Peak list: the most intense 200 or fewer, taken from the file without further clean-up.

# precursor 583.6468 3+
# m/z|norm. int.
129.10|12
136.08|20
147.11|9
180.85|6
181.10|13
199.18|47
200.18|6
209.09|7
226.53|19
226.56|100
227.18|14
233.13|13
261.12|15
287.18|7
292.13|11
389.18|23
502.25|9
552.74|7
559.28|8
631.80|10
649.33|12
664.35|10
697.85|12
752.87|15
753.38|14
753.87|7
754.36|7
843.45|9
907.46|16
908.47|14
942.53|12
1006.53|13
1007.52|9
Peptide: LLQPYQVNEELM[+15.9949]KK [fairly high]
Chemical formula: C78H129N19O24S
Mass error: +0.4 ppm
From protein: Ornithine carbamoyltransferase (SAMN02745226_01553, A0A1M7T590)
Position in protein: 248-261
Precursor neutral mass: 1747.919 Da
Annotated peaks:
y1-H2O+: 129.10
Y immonium: 136.08
y1+: 147.11
a2+: 199.18
a2+ M+1: 200.18
b2+: 227.18
int. QPY: 389.18
y9-NH3++: 559.28
y10++: 649.33
y11++: 697.85
y12-H2O++: 752.87
y12-H2O++ M+1: 753.38
y7+: 907.46
y7+ M+1: 908.47
y8-CH4SO+: 942.53
y8+: 1006.53
y8+ M+1: 1007.52

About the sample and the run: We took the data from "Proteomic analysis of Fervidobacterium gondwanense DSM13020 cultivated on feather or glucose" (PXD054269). The sample comes from Fervidobacterium gondwanense DSM 13020. The study asks which enzymes thermophilic Fervidobacterium strains use to degrade feather keratin, comparing cells grown on chicken feather or glucose as sole carbon source. This dataset covers the non-keratinolytic strain F. gondwanense DSM 13020, used as a negative control, with both cellular proteome and exoproteome analysed by label-free shotgun proteomics. The proteins underwent trypsin digestion. Measured on Orbitrap Exploris 480.